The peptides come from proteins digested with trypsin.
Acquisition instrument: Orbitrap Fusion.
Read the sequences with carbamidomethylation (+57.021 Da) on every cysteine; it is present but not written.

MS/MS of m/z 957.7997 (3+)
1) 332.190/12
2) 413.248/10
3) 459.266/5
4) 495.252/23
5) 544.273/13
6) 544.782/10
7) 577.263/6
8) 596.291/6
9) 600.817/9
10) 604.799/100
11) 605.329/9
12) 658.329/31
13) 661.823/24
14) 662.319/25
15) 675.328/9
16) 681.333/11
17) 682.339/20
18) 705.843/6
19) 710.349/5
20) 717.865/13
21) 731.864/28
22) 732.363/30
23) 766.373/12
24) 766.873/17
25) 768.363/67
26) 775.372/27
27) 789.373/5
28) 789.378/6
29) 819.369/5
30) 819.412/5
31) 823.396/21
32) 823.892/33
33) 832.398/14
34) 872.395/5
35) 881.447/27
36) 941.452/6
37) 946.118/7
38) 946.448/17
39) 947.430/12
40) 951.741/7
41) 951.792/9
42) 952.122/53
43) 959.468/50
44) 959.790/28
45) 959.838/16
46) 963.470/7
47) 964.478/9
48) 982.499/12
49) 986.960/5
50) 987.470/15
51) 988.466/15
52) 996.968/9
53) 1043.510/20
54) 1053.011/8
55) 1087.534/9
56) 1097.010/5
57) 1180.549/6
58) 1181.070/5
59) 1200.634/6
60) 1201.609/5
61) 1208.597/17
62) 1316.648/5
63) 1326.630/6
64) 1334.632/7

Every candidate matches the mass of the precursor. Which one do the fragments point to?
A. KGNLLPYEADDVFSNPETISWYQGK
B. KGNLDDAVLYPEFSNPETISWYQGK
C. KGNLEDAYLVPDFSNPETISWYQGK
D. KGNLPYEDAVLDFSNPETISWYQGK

D fits best.

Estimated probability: 0.99
Assignments: 604.799: y10++, 768.363: y6, 952.122: precursor-NH3+++, 823.892: b15-NH3++, 658.329: b12++, 732.363: b13++ isotope, 731.864: b13++, 881.447: y7, 775.372: b14++, 662.319: y11++ isotope, 661.823: y11++, 495.252: y4, 823.396: b15-H2O++, 1043.510: b19-H2O++, 766.873: b14-NH3++, 1208.597: y10, 988.466: b9, 987.470: b18-NH3++, 832.398: b15++, 544.273: b10++, 332.190: y3, 766.373: b14-H2O++, 982.499: y8, 681.333: y5, 413.248: b4, 1087.534: b10, 951.792: precursor-H2O+++, 600.817: b11++, 964.478: y8-H2O, 1334.632: b23++, 1180.549: b21-NH3++, 596.291: y10-NH3++, 1200.634: b11, 986.960: b18-H2O++